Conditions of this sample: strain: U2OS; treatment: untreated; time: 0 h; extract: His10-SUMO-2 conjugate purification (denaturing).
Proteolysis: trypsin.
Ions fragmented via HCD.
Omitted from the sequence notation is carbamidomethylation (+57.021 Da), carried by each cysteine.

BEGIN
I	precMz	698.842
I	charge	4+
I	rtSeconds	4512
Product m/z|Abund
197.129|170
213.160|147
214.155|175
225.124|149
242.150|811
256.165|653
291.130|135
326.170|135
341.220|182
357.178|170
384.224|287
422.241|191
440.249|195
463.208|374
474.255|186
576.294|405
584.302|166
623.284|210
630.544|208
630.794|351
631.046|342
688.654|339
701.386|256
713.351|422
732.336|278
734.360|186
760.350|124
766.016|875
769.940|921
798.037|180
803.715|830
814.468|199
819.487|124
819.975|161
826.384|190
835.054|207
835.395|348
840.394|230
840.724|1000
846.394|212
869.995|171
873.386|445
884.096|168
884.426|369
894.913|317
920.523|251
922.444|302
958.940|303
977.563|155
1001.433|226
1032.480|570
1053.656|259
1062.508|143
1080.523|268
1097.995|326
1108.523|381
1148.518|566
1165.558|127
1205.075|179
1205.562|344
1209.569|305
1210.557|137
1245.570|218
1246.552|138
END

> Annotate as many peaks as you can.
214.155: LQ-CO internal
242.150: LQ internal
256.165: b2
357.178: y5²⁺
384.224: b3
463.208: y3
576.294: y4
623.284: y9²⁺
688.654: y15³⁺
713.351: y5
732.336: y16³⁺
766.016: y17³⁺
803.715: y18³⁺
826.384: y12²⁺
846.394: y19³⁺
873.386: y6
884.096: y20³⁺
884.426: y20³⁺ M+1
894.913: y13²⁺
958.940: y14²⁺
1001.433: y7
1032.480: y15²⁺
1097.995: y16²⁺
1148.518: y8
1165.558: b18²⁺
1205.075: y18²⁺
1245.570: y9

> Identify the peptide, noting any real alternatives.
(carb)-VLQLTMFQHRYSPFQCHICQR
ID confidence: firm
Not ruled out: none

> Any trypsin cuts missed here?
1, C-terminal to R10.

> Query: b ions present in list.
b2, b3 and b18.

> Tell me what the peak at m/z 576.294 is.
m/z 576.294 is assigned as y4, that is, the last 4 residues (ICQR), charge 1+.